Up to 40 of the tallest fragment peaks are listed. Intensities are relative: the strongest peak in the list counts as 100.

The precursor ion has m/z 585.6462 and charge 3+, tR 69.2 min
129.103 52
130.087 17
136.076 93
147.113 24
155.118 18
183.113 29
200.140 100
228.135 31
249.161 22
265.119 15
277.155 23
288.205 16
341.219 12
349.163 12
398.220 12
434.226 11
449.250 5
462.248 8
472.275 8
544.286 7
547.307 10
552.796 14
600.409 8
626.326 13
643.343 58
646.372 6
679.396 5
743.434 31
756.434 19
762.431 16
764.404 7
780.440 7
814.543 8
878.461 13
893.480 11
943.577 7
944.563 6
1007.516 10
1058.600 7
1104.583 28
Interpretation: NILYFPNHLPEELR
Chance of being right: 99%
Monoisotopic mass: 1753.9152 Da
Precursor mass error: +0.9 ppm
Backbone bonds with an ion: 8 of 13
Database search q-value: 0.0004
Protein match: Cytoadherence linked asexual protein 9 (PF3D7_0935800, Q8I2G2)
Organism: Plasmodium falciparum
Measured neutral mass: 1753.917 Da
Order not fixed by the main ion series: N1-I2, P6-N7, P10-E12, L13-R14
Fragment annotation: 136.076 is imm Y, 200.140 is a2, 228.135 is b2, 249.161 is int LY-28, 277.155 is int LY, 288.205 is y2, 341.219 is b3, 349.163 is int PNH, 462.248 is int PNHL, 544.286 is y9-17^2, 552.796 is y9^2, 626.326 is y10^2, 643.343 is y5, 756.434 is y6, 764.404 is y12^2, 893.480 is y7, 1104.583 is y9

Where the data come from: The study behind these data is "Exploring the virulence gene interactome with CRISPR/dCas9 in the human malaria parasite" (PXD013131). The sample was taken from Plasmodium falciparum 3D7. Conditions of this sample: strain: 3D7. The peptides result from digestion with trypsin. Spectra were recorded on Q Exactive HF-X using HCD fragmentation.